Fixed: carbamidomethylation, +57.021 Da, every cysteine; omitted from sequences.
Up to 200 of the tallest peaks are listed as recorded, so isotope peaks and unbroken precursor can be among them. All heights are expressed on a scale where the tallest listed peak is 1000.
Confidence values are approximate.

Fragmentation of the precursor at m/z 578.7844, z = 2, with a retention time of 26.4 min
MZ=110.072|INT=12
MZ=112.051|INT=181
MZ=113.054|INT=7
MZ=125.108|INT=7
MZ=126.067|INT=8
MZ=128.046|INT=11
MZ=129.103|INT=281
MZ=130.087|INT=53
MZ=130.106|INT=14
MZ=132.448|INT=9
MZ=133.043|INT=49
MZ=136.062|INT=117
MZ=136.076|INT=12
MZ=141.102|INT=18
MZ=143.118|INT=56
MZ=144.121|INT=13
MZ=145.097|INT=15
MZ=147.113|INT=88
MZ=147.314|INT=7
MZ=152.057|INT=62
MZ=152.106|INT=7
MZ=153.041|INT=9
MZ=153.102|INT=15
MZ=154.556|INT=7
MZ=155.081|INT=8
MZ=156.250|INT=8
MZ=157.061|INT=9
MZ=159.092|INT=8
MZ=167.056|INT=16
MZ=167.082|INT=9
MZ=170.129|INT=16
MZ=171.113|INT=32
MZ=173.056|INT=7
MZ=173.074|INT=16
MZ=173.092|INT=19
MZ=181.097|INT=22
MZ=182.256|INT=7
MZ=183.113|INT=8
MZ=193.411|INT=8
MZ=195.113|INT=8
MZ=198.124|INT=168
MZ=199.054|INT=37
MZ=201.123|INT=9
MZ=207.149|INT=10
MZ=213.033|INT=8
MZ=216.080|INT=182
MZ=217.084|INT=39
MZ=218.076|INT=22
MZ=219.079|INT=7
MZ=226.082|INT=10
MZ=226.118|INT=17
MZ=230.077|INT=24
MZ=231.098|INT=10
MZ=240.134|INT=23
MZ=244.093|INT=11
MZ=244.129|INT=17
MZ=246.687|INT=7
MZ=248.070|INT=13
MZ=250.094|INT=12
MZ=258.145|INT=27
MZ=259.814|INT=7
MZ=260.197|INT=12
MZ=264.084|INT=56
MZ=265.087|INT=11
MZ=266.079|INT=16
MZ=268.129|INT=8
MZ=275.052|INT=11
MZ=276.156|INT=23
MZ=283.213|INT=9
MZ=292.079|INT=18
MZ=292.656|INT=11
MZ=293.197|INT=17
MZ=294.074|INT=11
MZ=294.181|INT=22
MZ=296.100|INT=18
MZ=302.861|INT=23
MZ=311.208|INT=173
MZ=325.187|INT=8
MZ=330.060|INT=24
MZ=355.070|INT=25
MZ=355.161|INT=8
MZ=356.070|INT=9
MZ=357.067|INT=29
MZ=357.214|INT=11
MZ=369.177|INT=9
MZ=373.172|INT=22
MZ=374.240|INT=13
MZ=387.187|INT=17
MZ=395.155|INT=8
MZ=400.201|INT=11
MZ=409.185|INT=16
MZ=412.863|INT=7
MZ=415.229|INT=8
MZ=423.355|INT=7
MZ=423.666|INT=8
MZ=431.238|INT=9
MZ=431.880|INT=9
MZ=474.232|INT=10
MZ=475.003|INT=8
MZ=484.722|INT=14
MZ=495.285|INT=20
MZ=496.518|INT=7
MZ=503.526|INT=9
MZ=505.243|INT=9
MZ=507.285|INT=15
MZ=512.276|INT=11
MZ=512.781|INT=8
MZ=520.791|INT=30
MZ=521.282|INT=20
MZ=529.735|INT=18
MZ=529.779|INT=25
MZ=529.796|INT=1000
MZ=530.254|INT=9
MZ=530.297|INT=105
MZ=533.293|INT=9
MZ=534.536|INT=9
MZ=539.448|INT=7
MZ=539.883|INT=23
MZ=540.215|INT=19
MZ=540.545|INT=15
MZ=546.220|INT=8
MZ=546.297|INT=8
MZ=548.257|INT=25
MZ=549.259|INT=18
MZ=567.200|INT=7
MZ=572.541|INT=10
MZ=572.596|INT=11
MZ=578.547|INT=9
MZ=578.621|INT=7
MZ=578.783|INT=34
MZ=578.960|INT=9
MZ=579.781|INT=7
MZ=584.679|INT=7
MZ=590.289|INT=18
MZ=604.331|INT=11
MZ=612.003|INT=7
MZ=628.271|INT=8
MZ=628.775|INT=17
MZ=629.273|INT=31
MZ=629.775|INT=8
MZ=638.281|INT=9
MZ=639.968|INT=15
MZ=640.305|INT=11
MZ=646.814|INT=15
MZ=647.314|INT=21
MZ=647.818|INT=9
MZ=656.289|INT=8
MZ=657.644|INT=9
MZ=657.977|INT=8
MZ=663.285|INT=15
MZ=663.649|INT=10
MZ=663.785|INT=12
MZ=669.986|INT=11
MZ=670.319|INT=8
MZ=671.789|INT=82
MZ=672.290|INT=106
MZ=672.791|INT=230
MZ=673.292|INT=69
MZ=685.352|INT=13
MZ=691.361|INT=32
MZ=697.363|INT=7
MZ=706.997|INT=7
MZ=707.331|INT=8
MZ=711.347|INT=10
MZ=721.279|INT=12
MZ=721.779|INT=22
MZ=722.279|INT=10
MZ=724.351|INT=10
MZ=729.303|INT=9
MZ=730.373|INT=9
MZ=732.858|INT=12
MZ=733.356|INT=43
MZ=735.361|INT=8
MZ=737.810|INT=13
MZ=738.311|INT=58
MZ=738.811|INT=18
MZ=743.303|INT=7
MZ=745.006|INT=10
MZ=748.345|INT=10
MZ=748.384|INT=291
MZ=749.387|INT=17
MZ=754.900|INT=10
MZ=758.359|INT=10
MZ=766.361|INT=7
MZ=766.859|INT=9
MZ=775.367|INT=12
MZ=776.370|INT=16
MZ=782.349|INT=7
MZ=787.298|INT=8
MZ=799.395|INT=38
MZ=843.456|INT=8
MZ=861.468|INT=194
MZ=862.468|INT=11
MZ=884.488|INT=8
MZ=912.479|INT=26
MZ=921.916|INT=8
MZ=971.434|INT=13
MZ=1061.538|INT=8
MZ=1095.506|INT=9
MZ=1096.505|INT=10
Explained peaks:
- 129.103: y1-H2O
- 130.087: y1-NH3
- 130.106: y1-H2O M+1
- 143.118: int(IG-CO)
- 144.121: int(IG-CO) M+1
- 147.113: y1
- 171.113: int(IG)
- 198.124: b2-H3PO4
- 226.082: int(EN-H2O)
- 231.098: int(TE)
- 240.134: int(IGS-H2O)
- 244.093: int(EN)
- 258.145: int(IGS)
- 260.197: y2
- 296.100: b2
- 311.208: b3-H3PO4
- 357.214: y3-NH3
- 374.240: y3
- 400.201: b8-H3PO4(2+)
- 409.185: b3
- 431.238: y8(2+)
- 495.285: y9(2+)
- 529.796: parent-H3PO4(2+)
- 530.297: parent-H3PO4(2+) M+1
- 578.783: parent(2+)
- 604.331: y5
- 685.352: b7-H3PO4
- 691.361: y6
- 730.373: y7-H2O
- 748.384: y7
- 749.387: y7 M+1
- 799.395: b8-H3PO4
- 843.456: y8-H2O
- 861.468: y8
- 862.468: y8 M+1
- 912.479: b9-H3PO4
Shortlist:
#1 S(ph)KIGSTENLK [0.99]
Mods: phosphorylation on S1
Precursor error: +0.5 ppm
Explained intensity: 48%
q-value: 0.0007
Protein: Microtubule-associated protein tau (MAPT, P10636)
Precursor neutral mass: 1155.554 Da

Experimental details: The sample was obtained from Homo sapiens. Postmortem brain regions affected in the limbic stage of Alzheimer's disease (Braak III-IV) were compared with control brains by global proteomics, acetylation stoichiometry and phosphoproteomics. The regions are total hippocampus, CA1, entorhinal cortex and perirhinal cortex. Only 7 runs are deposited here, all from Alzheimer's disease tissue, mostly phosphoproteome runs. Sample conditions: material: brain tissue, entorhinal cortex; clinical group: Alzheimer's disease (Braak stage III-IV); extract: Fe(III)-IMAC phosphopeptide enrichment. Digestion of the proteins employed trypsin. Instrument used: Q Exactive HF. Fragmentation used: HCD.